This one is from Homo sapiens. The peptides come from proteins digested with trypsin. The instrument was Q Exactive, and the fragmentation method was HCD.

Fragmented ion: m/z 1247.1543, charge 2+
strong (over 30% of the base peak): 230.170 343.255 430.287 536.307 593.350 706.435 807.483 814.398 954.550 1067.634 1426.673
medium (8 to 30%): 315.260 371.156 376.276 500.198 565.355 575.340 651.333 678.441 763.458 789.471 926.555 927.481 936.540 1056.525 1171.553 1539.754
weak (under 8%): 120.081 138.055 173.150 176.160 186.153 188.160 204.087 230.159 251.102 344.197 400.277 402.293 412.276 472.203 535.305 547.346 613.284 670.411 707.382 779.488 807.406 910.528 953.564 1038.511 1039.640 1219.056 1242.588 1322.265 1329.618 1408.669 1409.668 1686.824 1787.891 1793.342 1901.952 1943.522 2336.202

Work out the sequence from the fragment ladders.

With m/z 1247.1543 and charge 2+, the precursor has a neutral mass of 2492.294 Da.

The y-ion series, read from the C-terminus, with a start of 19.018 (water plus a proton):
y1 376.276: +357.258 = K(+229.16)
y2 536.307: +160.031 = C(+57.02)
y3 651.333: +115.026 = D
y4 814.398: +163.065 = Y
y5 927.481: +113.083 = L/I
y6 1056.525: +129.044 = E
y7 1171.553: +115.028 = D
y8 1242.588: +71.035 = A
y9 1329.618: +87.030 = S
y10 1426.673: +97.055 = P
y11 1539.754: +113.081 = L/I
y12 1686.824: +147.070 = F
From: last y ion; to: whole peptide (MH+); difference: 806.48 = a stretch of undetermined residues

We read the b series from the N-terminus, starting from a proton (1.007):
b1 343.255: +342.248 = L/I with the terminal +229.16
b2 430.287: +87.032 = S
b3 593.350: +163.063 = Y
b4 706.435: +113.085 = L/I
b5 807.483: +101.048 = T
b6 954.550: +147.067 = F
b7 1067.634: +113.084 = L/I

Result: (+229.16)-ISYLTFLPSADEIYDC(+57.02)K(+229.16), 2492.291 Da (calculated). The ladders do not distinguish L from I.

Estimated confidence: firm
Fragment matches: 120.081 = immonium F | 230.170 = cleaved tag | 251.102 = int. SY | 315.260 = a1 | 343.255 = b1 | 371.156 = int. PSAD | 376.276 = y1 | 402.293 = a2 | 412.276 = b2-H2O | 430.287 = b2 | 500.198 = int. PSADE | 536.307 = y2 | 565.355 = a3 | 575.340 = b3-H2O | 593.350 = b3 | 613.284 = y8-NH3²⁺ | 651.333 = y3 | 678.441 = a4 | 706.435 = b4 | 779.488 = a5 | 789.471 = b5-H2O | 807.483 = b5 | 814.398 = y4 | 926.555 = a6 | 927.481 = y5 | 936.540 = b6-H2O | 954.550 = b6 | 1038.511 = y6-H2O | 1039.640 = a7 | 1056.525 = y6 | 1067.634 = b7 | 1171.553 = y7 | 1242.588 = y8 | 1329.618 = y9 | 1408.669 = y10-H2O | 1409.668 = y10-H2O iso1 | 1426.673 = y10 | 1539.754 = y11 | 1686.824 = y12